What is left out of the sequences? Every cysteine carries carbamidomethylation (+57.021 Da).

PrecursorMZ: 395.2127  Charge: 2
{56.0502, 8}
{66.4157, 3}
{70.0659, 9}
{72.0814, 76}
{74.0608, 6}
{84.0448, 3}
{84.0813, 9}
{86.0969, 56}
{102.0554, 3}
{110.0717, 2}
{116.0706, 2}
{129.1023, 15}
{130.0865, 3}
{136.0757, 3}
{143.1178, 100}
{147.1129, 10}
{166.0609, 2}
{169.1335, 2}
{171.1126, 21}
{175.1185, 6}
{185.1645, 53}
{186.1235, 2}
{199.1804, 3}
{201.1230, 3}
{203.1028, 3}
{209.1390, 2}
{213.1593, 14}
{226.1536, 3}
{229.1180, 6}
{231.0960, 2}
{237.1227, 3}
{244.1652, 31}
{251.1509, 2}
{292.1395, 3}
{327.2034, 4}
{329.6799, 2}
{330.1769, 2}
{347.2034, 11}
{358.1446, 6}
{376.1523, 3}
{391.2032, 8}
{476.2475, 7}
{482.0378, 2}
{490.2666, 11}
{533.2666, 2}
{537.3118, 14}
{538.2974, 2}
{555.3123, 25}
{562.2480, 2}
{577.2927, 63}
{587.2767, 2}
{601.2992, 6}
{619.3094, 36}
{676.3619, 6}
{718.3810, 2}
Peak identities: [(147.1129, "y(1)"), (244.1652, "y(2)"), (391.2032, "y(3)"), (490.2666, "y(4)"), (619.3094, "y(5)"), (718.3810, "y(6)"), (171.1126, "b(2)"), (129.1023, "y(1)-H2O"), (130.0865, "y(1)-NH3"), (226.1536, "y(2)-H2O"), (327.2034, "y(3)-CH4SO"), (237.1227, "y(4)-NH3^2"), (555.3123, "y(5)-CH4SO"), (601.2992, "y(5)-H2O"), (143.1178, "a(2)"), (201.1230, "internal-VE-CO"), (229.1180, "internal-VE"), (358.1446, "internal-EVM[Oxidation]-H2O"), (376.1523, "internal-EVM[Oxidation]"), (70.0659, "imm P"), (72.0814, "imm V"), (84.0448, "imm E-H2O"), (84.0813, "imm K-NH3"), (102.0554, "imm E")]
Top candidate: AVEVM[Oxidation]PK
Reliability: confident
Modifications: oxidation on M5 | Theoretical neutral mass: 788.4102 Da | Mass error: +0.8 ppm | Intensity explained: 58% | Cleavages seen: 6 of 6 | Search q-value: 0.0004 | Protein: Gelsolin (GSN, Q3SX14) | Position in protein: 527-533 | Taxon: Bos taurus | Order not fixed by the main ion series: none

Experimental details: Protease used: trypsin. Recorded on Q Exactive Plus.